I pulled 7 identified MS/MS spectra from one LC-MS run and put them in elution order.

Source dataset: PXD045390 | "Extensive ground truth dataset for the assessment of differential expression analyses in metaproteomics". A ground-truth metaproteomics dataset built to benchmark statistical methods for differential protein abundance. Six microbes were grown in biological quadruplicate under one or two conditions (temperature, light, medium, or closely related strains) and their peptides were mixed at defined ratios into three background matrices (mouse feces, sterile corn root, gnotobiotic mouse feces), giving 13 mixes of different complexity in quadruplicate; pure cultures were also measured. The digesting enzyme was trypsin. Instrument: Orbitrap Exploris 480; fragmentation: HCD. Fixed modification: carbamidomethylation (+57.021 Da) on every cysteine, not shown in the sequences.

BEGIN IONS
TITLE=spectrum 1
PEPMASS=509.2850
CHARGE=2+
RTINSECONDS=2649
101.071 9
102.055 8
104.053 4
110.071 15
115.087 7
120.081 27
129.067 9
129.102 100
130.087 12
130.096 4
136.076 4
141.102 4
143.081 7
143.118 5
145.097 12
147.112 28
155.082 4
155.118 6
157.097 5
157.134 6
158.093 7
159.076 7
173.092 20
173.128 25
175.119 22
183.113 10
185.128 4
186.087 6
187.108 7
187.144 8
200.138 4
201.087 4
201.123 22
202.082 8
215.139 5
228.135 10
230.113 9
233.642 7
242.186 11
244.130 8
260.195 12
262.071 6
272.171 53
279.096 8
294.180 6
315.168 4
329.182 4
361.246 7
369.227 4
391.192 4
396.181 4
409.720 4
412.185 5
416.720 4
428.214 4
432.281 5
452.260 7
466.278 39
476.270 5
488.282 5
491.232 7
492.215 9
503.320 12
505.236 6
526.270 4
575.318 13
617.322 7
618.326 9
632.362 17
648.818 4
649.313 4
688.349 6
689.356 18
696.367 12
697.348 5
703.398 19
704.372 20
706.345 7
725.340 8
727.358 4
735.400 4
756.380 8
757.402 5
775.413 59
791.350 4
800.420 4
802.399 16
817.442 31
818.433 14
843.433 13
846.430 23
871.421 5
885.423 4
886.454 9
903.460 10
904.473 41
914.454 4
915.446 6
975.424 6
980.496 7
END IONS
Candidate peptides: {"LSNAEAATLK": "99%"}
Identified fragments: imm(E) 102.06 | y_1-H2O 129.10 | y_1-NH3 130.09 | y_1 147.11 | a_2 173.13 | b_2-H2O 183.11 | b_2 201.12 | y_2-H2O 242.19 | int(AAT) 244.13 | y_2 260.20 | b_3 315.17 | y_3 361.25 | y_4 432.28 | y_5 503.32 | y_6 632.36 | y_7 703.40 | y_8-NH3 800.42 | y_8 817.44 | y_9-H2O 886.45 | y_9 904.47
Probably mixed in: INSTQHFTEPPPR (3+, m/z 508.59): y_1 175.12 | b_2 228.14 | y_2 272.17 | y_3 369.23 | y_4 466.28 | y_6 696.37 | y_7 843.43 | y_8 980.50

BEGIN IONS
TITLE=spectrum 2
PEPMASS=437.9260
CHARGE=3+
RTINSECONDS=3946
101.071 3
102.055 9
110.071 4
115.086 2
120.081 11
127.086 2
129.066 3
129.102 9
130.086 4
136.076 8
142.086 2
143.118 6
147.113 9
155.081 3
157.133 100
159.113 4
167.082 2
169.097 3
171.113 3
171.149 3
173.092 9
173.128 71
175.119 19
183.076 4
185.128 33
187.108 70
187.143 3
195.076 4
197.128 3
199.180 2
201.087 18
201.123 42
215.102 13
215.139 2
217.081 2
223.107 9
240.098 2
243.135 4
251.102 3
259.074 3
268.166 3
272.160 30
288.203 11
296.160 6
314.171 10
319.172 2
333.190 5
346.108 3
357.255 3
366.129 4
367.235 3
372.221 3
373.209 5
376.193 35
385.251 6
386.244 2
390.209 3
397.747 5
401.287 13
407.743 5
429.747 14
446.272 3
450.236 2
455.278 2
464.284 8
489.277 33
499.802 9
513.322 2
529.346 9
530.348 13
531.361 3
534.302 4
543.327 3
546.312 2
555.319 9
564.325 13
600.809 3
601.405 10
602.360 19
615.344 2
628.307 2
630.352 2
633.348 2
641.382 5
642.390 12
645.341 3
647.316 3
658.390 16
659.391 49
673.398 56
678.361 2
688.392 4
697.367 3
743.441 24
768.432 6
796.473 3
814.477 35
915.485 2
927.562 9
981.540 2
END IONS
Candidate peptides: {"AIEALATLRPEK": "99%"}
Identified fragments: imm(E) 102.06 | y_1-H2O 129.10 | y_1-NH3 130.09 | y_1 147.11 | a_2 157.13 | b_2 185.13 | y_3^2 187.11 | b_3-H2O 296.16 | b_3 314.17 | y_6^2 372.22 | y_3 373.21 | y_7^2 407.74 | y_8-H2O^2 455.28 | y_8^2 464.28 | y_9^2 499.80 | y_10-H2O^2 555.32 | y_10^2 564.33 | y_5 642.39 | y_6 743.44 | y_7-H2O 796.47 | y_7 814.48 | y_8 927.56
Probably mixed in: SIALLGSGR (2+, m/z 437.26): y_1 175.12 | b_2 201.12 | b_3 272.16 | y_3 319.17 | y_4 376.19 | y_5 489.28 | y_6 602.36 | y_7 673.40

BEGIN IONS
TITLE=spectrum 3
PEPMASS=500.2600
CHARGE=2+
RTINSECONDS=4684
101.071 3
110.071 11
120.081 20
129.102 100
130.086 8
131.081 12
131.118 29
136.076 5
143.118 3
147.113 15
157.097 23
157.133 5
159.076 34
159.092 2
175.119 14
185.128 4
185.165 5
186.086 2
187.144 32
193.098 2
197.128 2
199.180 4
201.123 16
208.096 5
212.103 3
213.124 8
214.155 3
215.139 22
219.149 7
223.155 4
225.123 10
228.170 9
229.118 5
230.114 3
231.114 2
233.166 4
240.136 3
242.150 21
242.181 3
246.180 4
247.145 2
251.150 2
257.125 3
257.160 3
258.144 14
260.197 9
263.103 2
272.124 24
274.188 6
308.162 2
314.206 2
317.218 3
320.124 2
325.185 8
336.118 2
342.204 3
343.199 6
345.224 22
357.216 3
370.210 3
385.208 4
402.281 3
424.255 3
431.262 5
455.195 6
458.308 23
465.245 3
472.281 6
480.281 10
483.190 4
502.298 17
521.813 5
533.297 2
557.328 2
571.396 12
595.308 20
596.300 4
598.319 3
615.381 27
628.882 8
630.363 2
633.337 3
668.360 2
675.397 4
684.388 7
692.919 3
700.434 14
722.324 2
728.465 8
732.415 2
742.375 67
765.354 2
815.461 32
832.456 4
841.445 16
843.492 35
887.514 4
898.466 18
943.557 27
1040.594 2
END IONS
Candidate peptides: {"TGVFDGYIK": "99%"}
Identified fragments: imm(F) 120.08 | y_1-H2O 129.10 | y_1-NH3 130.09 | a_2 131.08 | imm(Y) 136.08 | y_1 147.11 | b_2 159.08 | b_3-H2O 240.14 | b_3 258.14 | y_2 260.20 | int(FDG) 320.12 | int(DGY) 336.12 | y_4 480.28 | int(FDGY) 483.19 | y_5 595.31 | y_6 742.38 | y_7 841.45 | y_8 898.47
Probably mixed in: IQTIVKDELIAVR (3+, m/z 499.97): y_1 175.12 | b_2 242.15 | y_2 274.19 | b_3 343.20 | y_3 345.22 | y_4 458.31 | y_5 571.40 | y_6 700.43 | y_7 815.46 | y_8 943.56 | b_9 1040.59

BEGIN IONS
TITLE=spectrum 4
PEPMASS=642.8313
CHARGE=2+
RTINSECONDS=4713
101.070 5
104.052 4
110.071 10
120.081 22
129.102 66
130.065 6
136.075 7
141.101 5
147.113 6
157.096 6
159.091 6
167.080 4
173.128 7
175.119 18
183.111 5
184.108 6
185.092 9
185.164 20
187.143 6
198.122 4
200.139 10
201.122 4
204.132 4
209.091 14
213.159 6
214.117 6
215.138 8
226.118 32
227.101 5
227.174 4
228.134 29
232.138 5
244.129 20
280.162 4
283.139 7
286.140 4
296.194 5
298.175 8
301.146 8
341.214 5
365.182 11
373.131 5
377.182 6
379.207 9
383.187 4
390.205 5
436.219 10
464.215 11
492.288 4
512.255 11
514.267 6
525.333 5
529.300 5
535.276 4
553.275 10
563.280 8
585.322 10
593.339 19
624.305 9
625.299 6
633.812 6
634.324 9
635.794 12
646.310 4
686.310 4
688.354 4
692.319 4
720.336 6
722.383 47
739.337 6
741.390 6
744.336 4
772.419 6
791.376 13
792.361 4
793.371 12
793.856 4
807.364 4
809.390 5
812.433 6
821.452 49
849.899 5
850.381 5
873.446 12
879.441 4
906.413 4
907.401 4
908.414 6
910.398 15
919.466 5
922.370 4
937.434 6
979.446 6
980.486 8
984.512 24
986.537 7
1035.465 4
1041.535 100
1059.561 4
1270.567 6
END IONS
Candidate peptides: {"DKGYVETIFGR": "99%"}
Identified fragments: imm(F) 120.08 | imm(Y) 136.08 | y_1 175.12 | int(TI-CO) 187.14 | int(TI) 215.14 | b_2-H2O 226.12 | b_2-NH3 227.10 | y_2 232.14 | b_2 244.13 | b_3-H2O 283.14 | b_3 301.15 | y_3 379.21 | a_4 436.22 | b_4 464.22 | y_4 492.29 | b_5 563.28 | y_10^2 585.32 | y_5 593.34 | precursor-NH3^2 634.32 | b_6 692.32 | y_6 722.38 | b_7 793.37 | y_7 821.45 | y_8 984.51 | y_9 1041.54

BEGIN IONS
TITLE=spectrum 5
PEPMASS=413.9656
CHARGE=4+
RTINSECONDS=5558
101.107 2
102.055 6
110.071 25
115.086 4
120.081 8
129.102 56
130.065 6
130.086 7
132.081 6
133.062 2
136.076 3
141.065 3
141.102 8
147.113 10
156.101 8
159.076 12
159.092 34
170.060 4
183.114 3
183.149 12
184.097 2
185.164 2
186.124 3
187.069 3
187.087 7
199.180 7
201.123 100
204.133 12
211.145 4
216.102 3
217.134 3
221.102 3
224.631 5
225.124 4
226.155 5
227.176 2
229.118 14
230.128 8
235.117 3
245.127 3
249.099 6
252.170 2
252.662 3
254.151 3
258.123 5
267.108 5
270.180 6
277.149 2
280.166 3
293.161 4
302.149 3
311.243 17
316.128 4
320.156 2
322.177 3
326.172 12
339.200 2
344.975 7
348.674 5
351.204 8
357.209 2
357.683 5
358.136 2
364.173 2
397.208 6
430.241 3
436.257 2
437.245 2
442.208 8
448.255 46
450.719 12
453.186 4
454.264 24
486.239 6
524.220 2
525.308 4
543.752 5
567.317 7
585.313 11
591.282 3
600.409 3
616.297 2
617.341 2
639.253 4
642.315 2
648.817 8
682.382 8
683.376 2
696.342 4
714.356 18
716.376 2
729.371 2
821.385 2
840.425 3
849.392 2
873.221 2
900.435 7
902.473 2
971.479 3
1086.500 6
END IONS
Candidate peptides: {"DIKPLDAWEHPFGK": "99%"}
Identified fragments: imm(K) 101.11 | imm(E) 102.06 | imm(H) 110.07 | imm(F) 120.08 | y_1-H2O 129.10 | y_1-NH3 130.09 | y_1 147.11 | int(DA-CO) 159.08 | imm(W) 159.09 | int(PL-CO) 183.15 | y_2-H2O 186.12 | int(DA) 187.07 | a_2 201.12 | y_2 204.13 | int(PL) 211.15 | int(PF-CO) 217.13 | y_4^2 224.63 | int(KP) 226.16 | b_2 229.12 | int(AW-CO) 230.13 | int(HP) 235.12 | int(PF) 245.13 | int(EH-H2O) 249.10 | int(AW) 258.12 | int(EH) 267.11 | y_5^2 293.16 | int(PFG) 302.15 | int(WE) 316.13 | int(PLD) 326.17 | b_3-H2O 339.20 | y_6-H2O^2 348.67 | y_3 351.20 | b_3 357.21 | y_6^2 357.68 | int(PLDA) 397.21 | y_4-H2O 430.24 | b_4-H2O 436.26 | b_4-NH3 437.25 | y_7-NH3^2 442.21 | y_4 448.26 | y_7^2 450.72 | int(WEH) 453.19 | b_4 454.26 | y_8^2 486.24 | y_9^2 543.75 | y_5 585.31 | y_10-H2O^2 591.28 | y_11^2 648.82 | b_6 682.38 | y_6-H2O 696.34 | y_6 714.36 | y_7 900.44 | y_8 971.48 | y_9 1086.50

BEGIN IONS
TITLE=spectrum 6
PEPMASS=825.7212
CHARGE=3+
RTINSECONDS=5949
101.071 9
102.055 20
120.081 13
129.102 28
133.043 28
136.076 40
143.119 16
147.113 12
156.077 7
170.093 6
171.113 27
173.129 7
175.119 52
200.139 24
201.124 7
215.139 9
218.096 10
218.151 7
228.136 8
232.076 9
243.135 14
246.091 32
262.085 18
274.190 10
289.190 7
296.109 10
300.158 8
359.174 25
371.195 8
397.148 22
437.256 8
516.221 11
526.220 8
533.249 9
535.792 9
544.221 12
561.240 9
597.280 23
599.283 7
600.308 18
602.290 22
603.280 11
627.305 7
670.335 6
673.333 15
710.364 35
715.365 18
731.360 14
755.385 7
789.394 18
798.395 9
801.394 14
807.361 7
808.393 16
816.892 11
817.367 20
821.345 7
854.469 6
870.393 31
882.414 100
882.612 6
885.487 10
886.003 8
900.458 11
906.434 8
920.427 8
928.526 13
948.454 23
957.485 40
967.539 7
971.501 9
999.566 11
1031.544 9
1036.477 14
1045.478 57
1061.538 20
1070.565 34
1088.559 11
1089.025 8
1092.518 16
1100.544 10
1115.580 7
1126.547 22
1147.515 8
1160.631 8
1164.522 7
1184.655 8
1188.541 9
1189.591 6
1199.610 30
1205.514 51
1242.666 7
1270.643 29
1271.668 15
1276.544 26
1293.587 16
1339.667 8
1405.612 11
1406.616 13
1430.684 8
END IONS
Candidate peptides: {"VAEAFRDPALEACYGDLCYVR": "99%"}
Identified fragments: imm(E) 102.06 | imm(F) 120.08 | imm(C(cam)) 133.04 | imm(Y) 136.08 | a_2 143.12 | b_2 171.11 | y_1 175.12 | int(LE-CO) 215.14 | int(AC) 232.08 | int(LE) 243.14 | y_2 274.19 | b_3 300.16 | b_4 371.20 | y_3 437.26 | b_10^2 535.79 | y_4 597.28 | b_11^2 600.31 | b_12-NH3^2 627.31 | y_5 710.36 | b_7 789.39 | b_15-H2O^2 816.89 | b_15-NH3^2 817.37 | y_7 882.41 | b_9 957.49 | y_8 1045.48 | b_10 1070.57 | y_20^2 1188.54 | b_11 1199.61 | y_9 1205.51 | b_12 1270.64 | y_10 1276.54 | y_11 1405.61 | y_11 isotope 1406.62 | b_13 1430.68

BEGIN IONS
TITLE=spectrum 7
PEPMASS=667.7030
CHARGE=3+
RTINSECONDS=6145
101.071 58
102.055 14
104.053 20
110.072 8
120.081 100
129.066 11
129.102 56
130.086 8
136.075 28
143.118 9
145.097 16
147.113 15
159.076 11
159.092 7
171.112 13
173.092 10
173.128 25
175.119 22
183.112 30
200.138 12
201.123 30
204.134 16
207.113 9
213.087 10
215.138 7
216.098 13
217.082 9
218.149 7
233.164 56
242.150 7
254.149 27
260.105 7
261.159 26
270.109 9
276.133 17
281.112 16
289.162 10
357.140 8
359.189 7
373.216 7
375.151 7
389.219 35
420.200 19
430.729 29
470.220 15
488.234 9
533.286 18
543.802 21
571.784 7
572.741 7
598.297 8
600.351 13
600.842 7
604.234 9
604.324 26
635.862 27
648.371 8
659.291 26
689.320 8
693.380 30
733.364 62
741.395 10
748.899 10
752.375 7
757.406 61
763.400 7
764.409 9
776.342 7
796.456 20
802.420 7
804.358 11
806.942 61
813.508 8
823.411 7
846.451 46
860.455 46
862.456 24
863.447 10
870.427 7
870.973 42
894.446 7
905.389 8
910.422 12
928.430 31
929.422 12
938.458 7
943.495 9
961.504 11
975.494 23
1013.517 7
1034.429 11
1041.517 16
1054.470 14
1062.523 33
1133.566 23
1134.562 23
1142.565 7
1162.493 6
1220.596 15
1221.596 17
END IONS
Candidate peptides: {"LFQVQDALGTDLGAAGLRR": "99%"}
Identified fragments: imm(Q) 101.07 | imm(F) 120.08 | y_1 175.12 | a_2 233.16 | int(ALG) 242.15 | b_2 261.16 | b_3 389.22 | y_11^2 543.80 | y_12^2 600.35 | y_13^2 635.86 | y_14^2 693.38 | y_15-NH3^2 748.90 | y_15^2 757.41 | b_7 802.42 | y_16^2 806.94 | y_8 813.51 | y_17-NH3^2 862.46 | y_17^2 870.97
Probably mixed in: LSASEIEALMNR (2+, m/z 667.34): b_2 201.12 | y_2 289.16 | y_3 420.20 | b_5 488.23 | y_4 533.29 | y_5 604.32 | y_6 733.36 | y_7 846.45 | y_8 975.49 | y_9 1062.52 | y_10 1133.57 | y_11 1220.60